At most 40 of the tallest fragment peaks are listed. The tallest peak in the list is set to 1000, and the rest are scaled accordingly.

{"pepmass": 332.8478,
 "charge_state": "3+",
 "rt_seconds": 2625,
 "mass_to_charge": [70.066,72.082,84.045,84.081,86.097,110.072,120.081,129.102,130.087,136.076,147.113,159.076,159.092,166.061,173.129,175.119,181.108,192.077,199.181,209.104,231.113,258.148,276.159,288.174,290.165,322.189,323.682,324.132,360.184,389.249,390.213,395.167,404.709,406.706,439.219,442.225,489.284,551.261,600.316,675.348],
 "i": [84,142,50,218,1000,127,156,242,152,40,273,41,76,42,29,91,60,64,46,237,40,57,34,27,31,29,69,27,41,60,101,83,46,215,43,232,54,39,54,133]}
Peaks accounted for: 147.113 is y1 | 390.213 is y3 | 489.284 is y4 | 675.348 is y5 | 406.706 is y6^2 | 442.225 is y7^2 | 322.189 is b3 | 129.102 is y1-H2O | 130.087 is y1-NH3 | 181.108 is int(AH-CO) | 209.104 is int(AH) | 324.132 is int(HE[+57.0215]) | 395.167 is int(AHE[+57.0215]) | 72.082 is V immonium | 84.081 is K-NH3 immonium | 86.097 is L/I immonium | 110.072 is H immonium | 159.092 is W immonium
Leading candidate: LAHE[+57.0215]VGWK (prob. 0.80) / LAH[+57.0215]EVGWK (prob. 0.05)
The fragments leave the site open.
Source protein: Large ribosomal subunit protein uL13 (RPL13A, P40429) | Protein positions: 141-148

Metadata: Source organism: Homo sapiens. The peptides come from proteins digested with trypsin. Instrument: Q Exactive HF (fragmentation by HCD).